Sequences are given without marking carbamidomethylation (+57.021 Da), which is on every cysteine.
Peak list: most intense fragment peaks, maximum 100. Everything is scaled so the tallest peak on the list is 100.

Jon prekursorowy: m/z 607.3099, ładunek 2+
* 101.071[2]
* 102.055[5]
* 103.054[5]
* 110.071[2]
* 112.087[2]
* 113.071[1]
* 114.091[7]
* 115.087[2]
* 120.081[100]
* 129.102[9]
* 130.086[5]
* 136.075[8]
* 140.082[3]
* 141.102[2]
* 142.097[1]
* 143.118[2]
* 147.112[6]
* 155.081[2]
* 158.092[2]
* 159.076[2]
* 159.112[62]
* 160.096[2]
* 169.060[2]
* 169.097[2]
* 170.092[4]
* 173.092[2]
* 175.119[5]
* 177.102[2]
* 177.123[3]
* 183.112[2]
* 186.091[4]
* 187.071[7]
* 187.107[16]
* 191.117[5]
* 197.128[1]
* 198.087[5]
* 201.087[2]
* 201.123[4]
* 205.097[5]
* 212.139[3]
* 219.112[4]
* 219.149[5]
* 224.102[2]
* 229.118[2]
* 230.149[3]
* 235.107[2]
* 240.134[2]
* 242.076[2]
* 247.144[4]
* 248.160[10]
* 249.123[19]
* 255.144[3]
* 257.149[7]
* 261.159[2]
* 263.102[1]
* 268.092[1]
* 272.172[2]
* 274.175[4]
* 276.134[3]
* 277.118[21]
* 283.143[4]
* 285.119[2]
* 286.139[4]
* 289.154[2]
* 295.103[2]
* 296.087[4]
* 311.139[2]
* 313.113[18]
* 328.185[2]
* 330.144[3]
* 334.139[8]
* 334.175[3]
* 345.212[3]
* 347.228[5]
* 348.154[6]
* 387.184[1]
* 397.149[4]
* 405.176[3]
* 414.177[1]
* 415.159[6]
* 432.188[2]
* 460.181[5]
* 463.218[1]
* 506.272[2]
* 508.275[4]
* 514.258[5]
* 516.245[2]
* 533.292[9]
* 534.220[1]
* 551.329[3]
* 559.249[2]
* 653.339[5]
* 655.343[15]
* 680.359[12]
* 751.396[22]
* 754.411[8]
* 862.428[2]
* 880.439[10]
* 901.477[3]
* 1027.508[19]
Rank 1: SVFEAFGEVTK [very strong]
Mods: none
Formula: C56H84N12O18
Error: +2.1 ppm
Explained peaks:
102.055,imm(E)
120.081,imm(F)
129.102,y1-H2O
130.086,y1-NH3
147.112,y1
159.076,internal GE-CO
159.112,a2
169.060,internal GE-H2O
169.097,b2-H2O
173.092,internal EA-CO
177.102,internal FG-CO
183.112,internal VT-H2O
187.071,internal GE
187.107,b2
191.117,internal AF-CO
201.087,internal EA
201.123,internal VT
205.097,internal FG
219.112,internal AF
219.149,internal VF-CO
229.118,internal EV
230.149,y2-H2O
247.144,internal VF
248.160,y2
249.123,internal FE-CO
276.134,internal AFG
277.118,internal FE
286.139,internal GEV
330.144,internal FEA-H2O
334.139,internal FGE
334.175,b3
347.228,y3
348.154,internal FEA
387.184,internal GEVT
405.176,internal EAFG
463.218,b4
514.258,y9++
516.245,b5-H2O
533.292,y5
680.359,y6
751.396,y7
862.428,y8-H2O
880.439,y8
1027.508,y9

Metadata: The sample analysed here came from Brugia malayi. Conditions of this sample: material: microfilariae; time: microfilariae; treatment: PNGase F deglycosylation in 18O water; extract: total tryptic peptides (no enrichment). The sample was digested using trypsin. MS instrument: Q Exactive | fragmentation: HCD.